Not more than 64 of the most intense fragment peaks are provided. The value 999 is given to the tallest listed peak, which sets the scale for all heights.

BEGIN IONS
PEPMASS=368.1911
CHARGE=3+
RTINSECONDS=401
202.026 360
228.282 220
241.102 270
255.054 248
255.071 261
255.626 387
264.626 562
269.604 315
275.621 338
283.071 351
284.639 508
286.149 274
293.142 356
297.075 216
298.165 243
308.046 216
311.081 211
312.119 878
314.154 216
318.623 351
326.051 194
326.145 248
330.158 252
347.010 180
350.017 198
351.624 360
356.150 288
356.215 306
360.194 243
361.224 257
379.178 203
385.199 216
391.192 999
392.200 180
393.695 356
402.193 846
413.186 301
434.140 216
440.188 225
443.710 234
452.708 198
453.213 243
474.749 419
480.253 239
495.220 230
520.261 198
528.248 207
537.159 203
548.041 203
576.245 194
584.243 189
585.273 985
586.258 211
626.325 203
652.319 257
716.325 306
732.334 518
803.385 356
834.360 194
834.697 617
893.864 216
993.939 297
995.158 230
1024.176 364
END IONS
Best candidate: VVTAFGHSER
Certainty: 99%
Mods: none
Formula: C48H75N15O15
Calculated mass: 1101.5567 Da
Precursor mass error: -4.7 ppm
Share of listed intensity explained: 29%
Backbone bonds with an ion: 6 of 9
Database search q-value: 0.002
Neutral mass: 1101.551 Da
Fragment matches: 391.192 = y3; 528.248 = y4; 264.626 = y4^2+; 585.273 = y5; 293.142 = y5^2+; 732.334 = y6; 803.385 = y7; 402.193 = y7^2+; 452.708 = y8^2+; 286.149 = y2-H2O; 255.626 = y4-H2O^2+; 443.710 = y8-H2O^2+

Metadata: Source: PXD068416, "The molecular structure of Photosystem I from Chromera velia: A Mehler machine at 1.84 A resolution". The sample material stems from Chromera velia. Experimental condition: extract: in-gel tryptic digest. Proteins were subjected to digestion with trypsin. Note that the instrument was timsTOF SCP.